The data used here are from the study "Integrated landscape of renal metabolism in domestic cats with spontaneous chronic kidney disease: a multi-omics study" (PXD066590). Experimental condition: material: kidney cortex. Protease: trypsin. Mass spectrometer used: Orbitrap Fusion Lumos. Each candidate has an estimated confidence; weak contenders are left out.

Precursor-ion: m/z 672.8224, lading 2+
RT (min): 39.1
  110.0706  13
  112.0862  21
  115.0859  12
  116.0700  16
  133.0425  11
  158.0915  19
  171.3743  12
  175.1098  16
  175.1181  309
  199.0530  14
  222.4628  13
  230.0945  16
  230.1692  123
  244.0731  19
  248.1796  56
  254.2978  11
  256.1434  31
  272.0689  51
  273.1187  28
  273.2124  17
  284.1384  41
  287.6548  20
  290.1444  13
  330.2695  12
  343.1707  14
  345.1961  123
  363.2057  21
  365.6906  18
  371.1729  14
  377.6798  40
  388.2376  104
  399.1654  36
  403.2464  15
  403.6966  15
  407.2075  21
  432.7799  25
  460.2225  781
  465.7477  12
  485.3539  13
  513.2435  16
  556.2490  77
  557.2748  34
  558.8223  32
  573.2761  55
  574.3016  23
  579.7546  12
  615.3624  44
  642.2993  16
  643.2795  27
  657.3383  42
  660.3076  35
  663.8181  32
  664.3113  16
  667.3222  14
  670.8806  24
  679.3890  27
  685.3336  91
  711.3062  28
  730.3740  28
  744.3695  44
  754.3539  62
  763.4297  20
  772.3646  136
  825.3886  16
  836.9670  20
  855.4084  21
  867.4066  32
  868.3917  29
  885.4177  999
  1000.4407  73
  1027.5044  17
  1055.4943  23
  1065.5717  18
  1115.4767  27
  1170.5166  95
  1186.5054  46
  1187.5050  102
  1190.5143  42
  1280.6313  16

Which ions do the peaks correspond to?
175.12 y1 +R
290.14 y2 +D
573.28 y4 +PW
660.31 y5 +S
885.42 y7 +PQ
1000.44 y8 +D
345.20 b1 +(+229.16)-D
460.22 b2 +D
557.27 b3 +P
685.33 b4 +Q
772.36 b5 +S
1055.49 b7 +PW
1170.52 b8 +D
158.09 y1-NH3
273.12 y2-NH3
556.25 y4-NH3
642.30 y5-H2O
643.28 y5-NH3
867.41 y7-H2O
868.39 y7-NH3
667.32 b4-H2O
754.35 b5-H2O
657.34 a4
744.37 a5
1027.50 a7
663.82 parent-H2O++
664.31 parent-NH3++
256.14 internal-PW-CO
284.14 internal-PW
371.17 internal-SPW
399.17 internal-PWD
711.31 internal-PQSPWD
112.09 immonium R-NH3
230.17 whole tag

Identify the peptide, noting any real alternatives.
* (+229.16)-DDPQSPWDR (prob. 0.99)

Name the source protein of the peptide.
Apolipoprotein A-I (APOA1, A0ABI7YH13), residues 75 to 83.

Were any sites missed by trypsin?
No, none.